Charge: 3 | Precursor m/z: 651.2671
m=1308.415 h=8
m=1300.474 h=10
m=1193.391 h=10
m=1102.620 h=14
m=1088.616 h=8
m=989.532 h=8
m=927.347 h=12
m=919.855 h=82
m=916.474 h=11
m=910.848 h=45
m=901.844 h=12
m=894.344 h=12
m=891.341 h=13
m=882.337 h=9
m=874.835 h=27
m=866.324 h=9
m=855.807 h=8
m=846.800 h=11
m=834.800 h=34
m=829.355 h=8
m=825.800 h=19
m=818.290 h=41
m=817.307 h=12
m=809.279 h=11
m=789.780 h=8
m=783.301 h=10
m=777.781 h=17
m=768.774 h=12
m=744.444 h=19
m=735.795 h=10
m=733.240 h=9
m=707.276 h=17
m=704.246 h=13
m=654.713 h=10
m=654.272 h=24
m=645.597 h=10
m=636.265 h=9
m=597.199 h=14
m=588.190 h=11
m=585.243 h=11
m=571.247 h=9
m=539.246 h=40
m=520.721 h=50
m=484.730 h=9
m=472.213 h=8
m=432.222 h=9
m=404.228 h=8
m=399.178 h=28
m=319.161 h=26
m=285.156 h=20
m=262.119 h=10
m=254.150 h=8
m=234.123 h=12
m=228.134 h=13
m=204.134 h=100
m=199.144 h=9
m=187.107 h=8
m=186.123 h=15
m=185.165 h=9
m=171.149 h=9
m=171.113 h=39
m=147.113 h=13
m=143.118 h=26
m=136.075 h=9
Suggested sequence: IGLNFVDAGDEEDGYDGK with a calcium ion in place of two protons (+37.947 Da) (unlocalised)
Match confidence: 0.90
Source protein: Outer membrane porin (Pden_2763, A1B5Q3)
Location: 286-303
Species: Paracoccus denitrificans
Observed mass: 1950.779 Da
Fragment ions: 136.075 is imm Y, 143.118 is a(2), 147.113 is y(1), 171.113 is b(2), 186.123 is y(2)-H2O, 187.107 is y(2)-NH3, 204.134 is y(2), 228.134 is internal-LN, 234.123 is internal-NF-CO, 262.119 is internal-NF, 285.156 is internal-GLN, 319.161 is y(3), 432.222 is internal-GLNF, 539.246 is y(5), 588.190 is y(11)-H2O^2, 597.199 is y(11)^2, 636.265 is y(6)-H2O, 645.597 is precursor-NH3^3, 654.272 is y(6), 654.713 is y(12)^2, 704.246 is y(13)^2, 768.774 is y(14)-H2O^2, 777.781 is y(14)^2, 825.800 is y(15)-H2O^2, 834.800 is y(15)^2, 882.337 is y(16)-H2O^2, 891.341 is y(16)^2, 894.344 is y(8)-H2O, 910.848 is y(17)-H2O^2, 919.855 is y(17)^2, 1193.391 is y(11), 1308.415 is y(12)

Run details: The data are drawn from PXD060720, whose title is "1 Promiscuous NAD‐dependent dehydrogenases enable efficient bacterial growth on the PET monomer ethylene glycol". The sample comes from Paracoccus denitrificans SD1. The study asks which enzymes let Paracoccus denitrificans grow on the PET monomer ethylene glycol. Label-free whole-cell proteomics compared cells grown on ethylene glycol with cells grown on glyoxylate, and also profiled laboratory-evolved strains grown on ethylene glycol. Conditions of this sample: material: cells. Protease used: trypsin. Acquisition details: instrument Orbitrap Exploris 480, fragmentation HCD.